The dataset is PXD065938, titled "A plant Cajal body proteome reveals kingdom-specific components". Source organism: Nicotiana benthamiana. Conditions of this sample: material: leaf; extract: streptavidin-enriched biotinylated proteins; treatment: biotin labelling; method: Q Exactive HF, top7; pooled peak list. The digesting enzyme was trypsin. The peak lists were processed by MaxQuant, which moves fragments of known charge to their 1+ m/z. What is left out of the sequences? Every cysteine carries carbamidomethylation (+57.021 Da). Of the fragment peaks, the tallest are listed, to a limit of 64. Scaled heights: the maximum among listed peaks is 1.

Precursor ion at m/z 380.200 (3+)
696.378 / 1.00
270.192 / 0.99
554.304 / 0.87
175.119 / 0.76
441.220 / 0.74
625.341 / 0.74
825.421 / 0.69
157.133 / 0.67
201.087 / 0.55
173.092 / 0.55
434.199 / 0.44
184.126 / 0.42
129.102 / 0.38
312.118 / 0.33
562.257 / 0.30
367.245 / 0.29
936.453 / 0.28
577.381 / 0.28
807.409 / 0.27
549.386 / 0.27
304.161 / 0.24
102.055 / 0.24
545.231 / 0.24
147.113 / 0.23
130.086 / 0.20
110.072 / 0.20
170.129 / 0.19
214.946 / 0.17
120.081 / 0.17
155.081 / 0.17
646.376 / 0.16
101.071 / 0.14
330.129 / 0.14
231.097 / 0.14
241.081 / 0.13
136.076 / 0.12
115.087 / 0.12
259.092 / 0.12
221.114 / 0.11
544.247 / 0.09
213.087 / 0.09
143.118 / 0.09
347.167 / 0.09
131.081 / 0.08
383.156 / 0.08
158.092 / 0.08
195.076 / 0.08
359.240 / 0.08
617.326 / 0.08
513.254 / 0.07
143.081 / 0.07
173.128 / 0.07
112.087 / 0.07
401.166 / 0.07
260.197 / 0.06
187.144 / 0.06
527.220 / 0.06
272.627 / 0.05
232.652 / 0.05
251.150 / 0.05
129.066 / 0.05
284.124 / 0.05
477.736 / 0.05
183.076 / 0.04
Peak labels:
  102.06 immonium E
  110.07 immonium H
  112.09 immonium R-NH3
  115.09 int. AA-CO
  143.08 int. AA
  157.13 a2+
  158.09 y1-NH3+
  173.09 int. AE-CO
  175.12 y1+
  183.08 int. AE-H2O
  201.09 int. AE
  221.11 y3++
  231.10 int. EE-CO
  241.08 int. EE-H2O
  251.15 int. LH
  259.09 int. EE
  304.16 y2+
  312.12 int. AEE-H2O
  330.13 int. AEE
  401.17 int. AEEA
  441.22 y3+
  477.74 y8++
  513.25 y9++
  554.30 y4+
  625.34 y5+
  696.38 y6+
  807.41 y7-H2O+
  825.42 y7+
  936.45 y8-H2O+
ID: LAEEAALHER
How sure: 99%
Could also be: none in contention
PTMs: none
Molecular formula: C48H79N15O17
Intensity explained: 60%
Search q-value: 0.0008
Measured neutral mass: 1137.578 Da
Residues the ladder does not order: none